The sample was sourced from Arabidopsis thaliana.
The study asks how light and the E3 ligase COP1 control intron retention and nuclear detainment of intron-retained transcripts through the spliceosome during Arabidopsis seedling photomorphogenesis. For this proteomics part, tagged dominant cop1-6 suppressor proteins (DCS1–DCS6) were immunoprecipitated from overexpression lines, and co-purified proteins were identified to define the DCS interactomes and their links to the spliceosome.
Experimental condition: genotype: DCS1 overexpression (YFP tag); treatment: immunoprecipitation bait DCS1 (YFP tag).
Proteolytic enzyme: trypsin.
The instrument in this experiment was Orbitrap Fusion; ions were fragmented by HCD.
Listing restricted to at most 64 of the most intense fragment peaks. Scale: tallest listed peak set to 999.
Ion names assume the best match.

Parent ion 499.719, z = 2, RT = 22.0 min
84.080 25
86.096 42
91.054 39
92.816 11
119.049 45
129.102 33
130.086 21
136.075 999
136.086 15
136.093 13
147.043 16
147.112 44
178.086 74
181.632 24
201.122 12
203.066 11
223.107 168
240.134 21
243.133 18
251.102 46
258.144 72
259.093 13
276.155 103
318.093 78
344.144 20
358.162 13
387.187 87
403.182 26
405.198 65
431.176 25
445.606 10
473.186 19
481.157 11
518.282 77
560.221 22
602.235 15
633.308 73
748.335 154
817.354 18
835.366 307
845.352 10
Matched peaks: 147.112 y_1 | 276.155 y_2 | 405.198 y_3 | 518.282 y_4 | 633.308 y_5 | 748.335 y_6 | 835.366 y_7 | 251.102 b_2 | 481.157 b_4 | 129.102 y_1-H2O | 130.086 y_1-NH3 | 258.144 y_2-H2O | 387.187 y_3-H2O | 817.354 y_7-H2O | 223.107 a_2 | 203.066 SD internal | 243.133 IE internal | 259.093 EE internal | 318.093 SDD internal | 344.144 DDI internal | 358.162 DIE internal | 431.176 SDDI internal | 473.186 DDIE internal | 84.080 K-NH3 immonium | 86.096 L/I immonium | 136.075 Y immonium
Peptide call: YSDDIEEK
Confidence: 99%
Mods: none; Monoisotopic mass: 997.4240 Da; Intensity explained: 88%; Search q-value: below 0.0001